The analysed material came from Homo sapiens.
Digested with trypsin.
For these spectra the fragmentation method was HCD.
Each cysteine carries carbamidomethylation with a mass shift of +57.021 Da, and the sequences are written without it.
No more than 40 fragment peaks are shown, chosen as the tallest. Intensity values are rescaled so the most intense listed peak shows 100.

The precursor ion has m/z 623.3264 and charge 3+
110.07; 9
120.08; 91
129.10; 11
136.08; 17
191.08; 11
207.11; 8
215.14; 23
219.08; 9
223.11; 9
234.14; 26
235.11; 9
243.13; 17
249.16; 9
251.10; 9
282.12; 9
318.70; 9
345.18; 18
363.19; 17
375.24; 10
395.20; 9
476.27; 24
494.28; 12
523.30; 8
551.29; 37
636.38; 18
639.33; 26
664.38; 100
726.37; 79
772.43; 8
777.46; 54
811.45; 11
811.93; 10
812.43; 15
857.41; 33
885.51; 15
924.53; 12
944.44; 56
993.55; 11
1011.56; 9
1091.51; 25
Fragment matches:
mz,ion
234.14,y2 +SK
363.19,y3 +E
476.27,y4 +L
639.33,y5 +Y
726.37,y6 +S
857.41,y7 +M
944.44,y8 +S
1091.51,y9 +F
395.20,b4
494.28,b5 +V
551.29,b6 +G
664.38,b7 +I
777.46,b8 +I
924.53,b9 +F
1011.56,b10 +S
129.10,y1-H2O
345.18,y3-H2O
993.55,b10-H2O
523.30,a6
636.38,a7
191.08,internal SM-CO
207.11,internal FS-CO
215.14,internal LE-CO
219.08,internal SM
223.11,internal SY-CO
235.11,internal FS
243.13,internal LE
251.10,internal SY
282.12,internal SGH
110.07,imm(H)
120.08,imm(F)
136.08,imm(Y)
Putative peptide: ISGHVGIIFSMSYLESK
Confidence: near certain, 99%
Other candidates: none in contention
Elemental formula: C85H134N20O25S
Monoisotopic mass: 1866.9550 Da
Mass error: +1.3 ppm
Share of listed intensity explained: 90%
Bond coverage: 12 of 16
Precursor neutral mass: 1866.957 Da
Residues whose order the peaks leave open: I1-H4, S16-K17